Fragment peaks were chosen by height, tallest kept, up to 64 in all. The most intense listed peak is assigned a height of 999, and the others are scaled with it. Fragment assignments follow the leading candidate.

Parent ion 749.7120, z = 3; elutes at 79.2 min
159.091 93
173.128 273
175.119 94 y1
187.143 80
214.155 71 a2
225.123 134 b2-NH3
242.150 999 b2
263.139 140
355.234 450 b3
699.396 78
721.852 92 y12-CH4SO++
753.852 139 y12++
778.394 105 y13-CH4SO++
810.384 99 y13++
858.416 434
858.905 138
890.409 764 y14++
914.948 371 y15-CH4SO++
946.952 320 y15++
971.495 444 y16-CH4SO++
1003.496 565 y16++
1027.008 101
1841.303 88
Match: IQLLC(cam)LM(ox)EMTFTRPANHR
Confidence: 0.45
Runners-up: IQLLC(cam)LMEM(ox)TFTRPANHR 0.40
From protein: 26S proteasome non-ATPase regulatory subunit 13 (Psmd13, Q9WVJ2)
Protein positions: 272-289

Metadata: Origin (species): Mus musculus. The enzyme used for digestion was trypsin. Data were collected with HCD fragmentation on Q Exactive.